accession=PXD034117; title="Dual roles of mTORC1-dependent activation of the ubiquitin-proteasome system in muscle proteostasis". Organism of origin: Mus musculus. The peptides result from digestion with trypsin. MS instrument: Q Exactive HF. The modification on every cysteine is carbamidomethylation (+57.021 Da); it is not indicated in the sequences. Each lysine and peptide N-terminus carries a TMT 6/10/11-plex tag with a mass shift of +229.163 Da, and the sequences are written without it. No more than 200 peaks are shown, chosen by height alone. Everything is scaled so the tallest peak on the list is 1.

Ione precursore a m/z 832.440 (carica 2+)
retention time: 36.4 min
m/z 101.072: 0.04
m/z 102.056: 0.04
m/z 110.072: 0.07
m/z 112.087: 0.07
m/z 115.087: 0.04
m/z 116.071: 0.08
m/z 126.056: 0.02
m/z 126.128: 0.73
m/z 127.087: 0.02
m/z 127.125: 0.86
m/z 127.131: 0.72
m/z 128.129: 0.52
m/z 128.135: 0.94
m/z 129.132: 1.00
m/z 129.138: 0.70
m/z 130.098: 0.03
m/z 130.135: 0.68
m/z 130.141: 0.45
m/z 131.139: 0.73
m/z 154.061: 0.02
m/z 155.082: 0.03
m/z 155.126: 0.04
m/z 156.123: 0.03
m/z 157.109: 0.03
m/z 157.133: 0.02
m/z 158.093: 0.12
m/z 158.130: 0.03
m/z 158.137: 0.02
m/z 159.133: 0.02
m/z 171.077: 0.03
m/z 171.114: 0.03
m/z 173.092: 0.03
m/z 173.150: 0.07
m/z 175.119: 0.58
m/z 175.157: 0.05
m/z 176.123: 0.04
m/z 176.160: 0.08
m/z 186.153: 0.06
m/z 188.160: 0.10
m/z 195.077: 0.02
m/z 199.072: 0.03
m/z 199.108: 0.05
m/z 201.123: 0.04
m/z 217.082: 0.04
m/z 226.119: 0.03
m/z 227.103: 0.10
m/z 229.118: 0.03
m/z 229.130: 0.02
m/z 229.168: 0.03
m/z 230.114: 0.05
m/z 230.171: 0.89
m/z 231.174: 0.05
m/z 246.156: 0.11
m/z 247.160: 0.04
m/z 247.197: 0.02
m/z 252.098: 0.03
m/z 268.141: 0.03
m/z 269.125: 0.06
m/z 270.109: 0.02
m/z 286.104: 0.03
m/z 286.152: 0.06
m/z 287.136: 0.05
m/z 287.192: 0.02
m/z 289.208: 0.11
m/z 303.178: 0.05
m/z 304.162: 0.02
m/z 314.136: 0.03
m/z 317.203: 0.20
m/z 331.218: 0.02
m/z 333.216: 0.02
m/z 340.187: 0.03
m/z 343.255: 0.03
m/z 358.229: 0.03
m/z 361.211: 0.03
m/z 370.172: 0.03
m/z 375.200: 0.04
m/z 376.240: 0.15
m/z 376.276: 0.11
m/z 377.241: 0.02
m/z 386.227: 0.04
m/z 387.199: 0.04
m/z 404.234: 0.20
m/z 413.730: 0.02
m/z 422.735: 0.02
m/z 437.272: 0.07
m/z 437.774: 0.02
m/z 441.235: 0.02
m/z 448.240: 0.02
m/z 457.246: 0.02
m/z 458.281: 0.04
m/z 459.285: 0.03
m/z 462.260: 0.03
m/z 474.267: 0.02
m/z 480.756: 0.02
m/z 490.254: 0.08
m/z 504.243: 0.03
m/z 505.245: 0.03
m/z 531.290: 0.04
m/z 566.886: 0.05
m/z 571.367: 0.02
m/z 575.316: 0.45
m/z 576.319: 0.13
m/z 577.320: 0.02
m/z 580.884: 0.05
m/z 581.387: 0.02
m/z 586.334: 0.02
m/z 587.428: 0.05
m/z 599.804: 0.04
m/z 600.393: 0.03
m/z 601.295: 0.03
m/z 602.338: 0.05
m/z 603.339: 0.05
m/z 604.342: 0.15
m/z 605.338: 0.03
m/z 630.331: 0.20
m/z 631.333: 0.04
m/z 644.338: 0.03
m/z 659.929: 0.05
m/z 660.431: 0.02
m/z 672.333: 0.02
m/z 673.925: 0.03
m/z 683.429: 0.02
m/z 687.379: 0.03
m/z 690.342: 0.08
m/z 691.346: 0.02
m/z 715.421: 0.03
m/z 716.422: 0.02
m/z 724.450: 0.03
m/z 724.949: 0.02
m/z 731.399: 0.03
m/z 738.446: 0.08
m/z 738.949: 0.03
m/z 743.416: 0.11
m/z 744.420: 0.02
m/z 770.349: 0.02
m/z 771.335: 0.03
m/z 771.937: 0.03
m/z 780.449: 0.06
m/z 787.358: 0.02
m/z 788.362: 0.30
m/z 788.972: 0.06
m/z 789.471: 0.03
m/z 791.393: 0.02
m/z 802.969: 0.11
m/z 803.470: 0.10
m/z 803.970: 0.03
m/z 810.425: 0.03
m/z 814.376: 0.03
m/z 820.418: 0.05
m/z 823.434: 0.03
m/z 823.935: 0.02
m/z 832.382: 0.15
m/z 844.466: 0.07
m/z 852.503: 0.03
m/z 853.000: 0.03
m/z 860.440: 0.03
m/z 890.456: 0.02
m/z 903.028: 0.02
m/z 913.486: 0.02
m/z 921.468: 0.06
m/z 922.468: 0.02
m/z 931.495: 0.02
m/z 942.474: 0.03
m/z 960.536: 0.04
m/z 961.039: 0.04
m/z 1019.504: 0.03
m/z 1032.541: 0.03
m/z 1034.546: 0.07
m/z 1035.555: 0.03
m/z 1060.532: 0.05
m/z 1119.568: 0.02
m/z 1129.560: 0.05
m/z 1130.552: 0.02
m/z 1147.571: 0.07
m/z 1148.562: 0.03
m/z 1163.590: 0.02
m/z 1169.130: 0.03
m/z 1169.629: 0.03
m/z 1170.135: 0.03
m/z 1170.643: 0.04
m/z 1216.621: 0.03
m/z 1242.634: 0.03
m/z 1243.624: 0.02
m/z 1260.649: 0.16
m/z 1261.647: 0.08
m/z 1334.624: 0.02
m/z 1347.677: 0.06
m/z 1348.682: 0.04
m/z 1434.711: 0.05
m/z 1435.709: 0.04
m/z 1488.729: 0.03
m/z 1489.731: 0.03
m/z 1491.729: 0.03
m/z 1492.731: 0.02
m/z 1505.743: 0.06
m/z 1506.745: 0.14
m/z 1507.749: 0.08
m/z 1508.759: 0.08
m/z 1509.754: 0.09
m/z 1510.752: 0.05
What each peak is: 175.119 -> y1 +R, 303.178 -> y2 +Q, 604.342 -> y5 +SLT, 820.418 -> y7 +SE, 921.468 -> y8 +T, 1034.546 -> y9 +L, 1163.590 -> y10 +E, 1347.677 -> y12 +SP, 317.203 -> b1 +S, 404.234 -> b2 +S, 630.331 -> b4 +PE, 743.416 -> b5 +L, 844.466 -> b6 +T, 931.495 -> b7 +S, 1060.532 -> b8 +E, 1147.571 -> b9 +S, 1260.649 -> b10 +L, 157.109 -> y1-H2O, 158.093 -> y1-NH3, 286.152 -> y2-NH3, 387.199 -> y3-NH3, 586.334 -> y5-H2O, 386.227 -> b2-H2O, 913.486 -> b7-H2O, 1129.560 -> b9-H2O, 1242.634 -> b10-H2O, 289.208 -> a1, 376.240 -> a2, 602.338 -> a4, 715.421 -> a5, 1032.541 -> a8, 1119.568 -> a9, 823.434 -> precursor-H2O++, 314.136 -> int(SPE), 340.187 -> int(PEL), 441.235 -> int(PELT), 101.072 -> immonium Q, 102.056 -> immonium E, 112.087 -> immonium R-NH3, 230.171 -> tag ion, 126.128 -> reporter, 127.125 -> reporter, 127.131 -> reporter, 128.129 -> reporter, 128.135 -> reporter, 129.132 -> reporter, 129.138 -> reporter, 130.135 -> reporter, 130.141 -> reporter, 131.139 -> reporter, 176.123 -> y1 M+1, 231.174 -> tag ion M+1, 377.241 -> a2 M+1, 631.333 -> b4 M+1, 716.422 -> a5 M+1, 744.420 -> b5 M+1, 823.935 -> precursor-H2O++ M+1, 922.468 -> y8 M+1, 1035.555 -> y9 M+1, 1261.647 -> b10 M+1, 1348.682 -> y12 M+1
Peptide candidates:
#1 SSPELTSESLTQR (very strong, 99%)
Molecular formula: C66[13C]4H119N18[15N]O27 | Calculated mass: 1662.8627 Da | Intensity explained: 65% | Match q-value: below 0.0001 | Organism: Mus musculus | Measured neutral mass: 1662.865 Da | Residues whose order the peaks leave open: none